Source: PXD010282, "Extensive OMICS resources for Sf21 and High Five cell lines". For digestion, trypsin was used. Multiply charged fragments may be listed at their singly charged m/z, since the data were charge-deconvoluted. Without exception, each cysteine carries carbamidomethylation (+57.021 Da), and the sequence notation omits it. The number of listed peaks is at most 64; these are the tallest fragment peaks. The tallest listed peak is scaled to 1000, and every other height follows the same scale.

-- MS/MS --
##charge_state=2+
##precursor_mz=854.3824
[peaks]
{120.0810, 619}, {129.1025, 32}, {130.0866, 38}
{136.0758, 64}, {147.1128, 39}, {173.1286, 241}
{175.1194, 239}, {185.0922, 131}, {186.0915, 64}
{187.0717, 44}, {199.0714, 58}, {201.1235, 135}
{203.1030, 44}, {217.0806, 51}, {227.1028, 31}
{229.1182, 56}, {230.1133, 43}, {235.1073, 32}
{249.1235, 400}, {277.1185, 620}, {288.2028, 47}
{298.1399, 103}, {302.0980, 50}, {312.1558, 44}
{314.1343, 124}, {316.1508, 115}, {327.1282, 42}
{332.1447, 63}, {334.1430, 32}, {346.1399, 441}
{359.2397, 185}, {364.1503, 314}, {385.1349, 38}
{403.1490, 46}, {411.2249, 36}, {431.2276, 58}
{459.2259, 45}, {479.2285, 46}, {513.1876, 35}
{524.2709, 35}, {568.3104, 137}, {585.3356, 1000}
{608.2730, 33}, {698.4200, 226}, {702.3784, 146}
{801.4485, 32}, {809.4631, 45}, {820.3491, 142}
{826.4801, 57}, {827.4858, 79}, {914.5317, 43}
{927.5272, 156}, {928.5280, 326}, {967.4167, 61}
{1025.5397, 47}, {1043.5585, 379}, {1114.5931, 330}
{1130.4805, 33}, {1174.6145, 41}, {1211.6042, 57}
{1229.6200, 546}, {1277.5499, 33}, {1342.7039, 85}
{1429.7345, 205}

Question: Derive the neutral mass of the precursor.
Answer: 1706.750 Da; that is (m/z − 1.00728) times 2.

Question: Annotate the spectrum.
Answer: 147.1128: y1, 479.2285: y4, 608.2730: y5, 820.3491: y7, 967.4167: y8, 1130.4805: y9, 1277.5499: y10, 203.1030: b2, 332.1447: b3, 129.1025: y1-H2O, 130.0866: y1-NH3, 185.0922: b2-H2O, 314.1343: b3-H2O, 120.0810: immonium F, 136.0758: immonium Y

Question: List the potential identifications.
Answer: TTEVFYFPDESNMK (0.99)